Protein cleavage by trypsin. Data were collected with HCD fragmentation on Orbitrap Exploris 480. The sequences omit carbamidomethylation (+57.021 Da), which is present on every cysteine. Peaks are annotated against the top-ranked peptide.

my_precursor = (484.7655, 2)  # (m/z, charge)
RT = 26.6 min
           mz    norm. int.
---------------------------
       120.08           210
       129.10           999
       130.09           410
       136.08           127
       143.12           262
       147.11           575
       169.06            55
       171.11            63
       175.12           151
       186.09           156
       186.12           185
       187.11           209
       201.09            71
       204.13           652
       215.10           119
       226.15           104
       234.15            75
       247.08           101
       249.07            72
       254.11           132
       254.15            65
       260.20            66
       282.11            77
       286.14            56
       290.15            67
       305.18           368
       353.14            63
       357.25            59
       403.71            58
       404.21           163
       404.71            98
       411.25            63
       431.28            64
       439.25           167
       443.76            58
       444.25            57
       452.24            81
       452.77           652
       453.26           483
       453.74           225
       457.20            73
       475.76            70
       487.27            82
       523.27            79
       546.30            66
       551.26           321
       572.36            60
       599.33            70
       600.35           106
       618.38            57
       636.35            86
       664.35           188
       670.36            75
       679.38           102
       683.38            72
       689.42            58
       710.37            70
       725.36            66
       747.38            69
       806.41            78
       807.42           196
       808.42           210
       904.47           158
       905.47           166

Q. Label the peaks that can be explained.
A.
- imm. F, 120.08
- y1-H2O, 129.10
- y1-NH3, 130.09
- y1, 147.11
- y2-H2O, 186.12
- y2-NH3, 187.11
- y2, 204.13
- b2-CH4SO, 226.15
- b2, 290.15
- y3, 305.18
- y7++, 411.25
- precursor-CH4SO++, 452.77
- precursor-H2O++, 475.76
- b4-CH4SO, 487.27
- a4, 523.27
- b4, 551.26
- b5-CH4SO, 600.35
- a5, 636.35
- b5, 664.35
- y6, 679.38
- b6-H2O, 747.38

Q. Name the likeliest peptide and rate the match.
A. M(+15.99)K(+14.02)NFLTGK
Assignment confidence: good, 90%

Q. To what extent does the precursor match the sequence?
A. Calc. m/z 484.7653, error +0.4 ppm.

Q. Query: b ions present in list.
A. b2, b4 and b5.

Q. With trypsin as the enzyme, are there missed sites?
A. None were missed.